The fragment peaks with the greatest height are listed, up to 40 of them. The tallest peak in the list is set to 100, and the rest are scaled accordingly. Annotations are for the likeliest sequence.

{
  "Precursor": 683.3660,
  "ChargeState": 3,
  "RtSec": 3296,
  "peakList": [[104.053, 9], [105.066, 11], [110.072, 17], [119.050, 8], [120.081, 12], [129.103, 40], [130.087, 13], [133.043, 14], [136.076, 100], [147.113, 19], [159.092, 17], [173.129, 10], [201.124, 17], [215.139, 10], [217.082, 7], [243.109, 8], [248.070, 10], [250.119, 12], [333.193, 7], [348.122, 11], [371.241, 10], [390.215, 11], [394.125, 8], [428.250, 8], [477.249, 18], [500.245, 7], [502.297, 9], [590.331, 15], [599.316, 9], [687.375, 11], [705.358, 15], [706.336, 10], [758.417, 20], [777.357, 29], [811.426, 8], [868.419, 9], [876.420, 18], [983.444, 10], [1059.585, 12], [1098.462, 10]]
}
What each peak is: 147.113: y1+, 502.297: y5+, 687.375: y7+, 758.417: y8+, 1059.585: y11+, 777.357: b7+, 876.420: b8+, 129.103: y1-H2O+, 130.087: y1-NH3+, 428.250: y4-NH3+, 250.119: a2+, 173.129: internal SL-CO, 201.124: internal SL, 215.139: internal IT, 243.109: internal NAG, 136.076: Imm-Y
Candidate peptides: {"NYKDGQAVITSLANAGNALK": "90%"}
Elemental formula: C88H146N26O30; Mass error: +3.1 ppm; Explained intensity: 56%; Backbone bonds with an ion: 7 of 19; Precursor neutral mass: 2047.076 Da
Probably co-isolated: GKIEISC(cam)YDDYDLSGWK/3 at m/z 683.65, with 333.193: y2+, 390.215: y3+, 477.249: y4+, 590.331: y5+, 705.358: y6+, 868.419: y7+, 983.444: y8+

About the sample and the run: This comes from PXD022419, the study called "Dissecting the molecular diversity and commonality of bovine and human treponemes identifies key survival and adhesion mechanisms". Cell pellets lysed in SDS/DTT with heating and sonication, FASP digestion with trypsin, desalted; nanoLC on a 50 cm C18 column with a 90 min gradient; Q Exactive data-dependent top-10 HCD. Sample conditions: material: cell pellet. Cleaved with trypsin. Spectra were acquired on Q Exactive.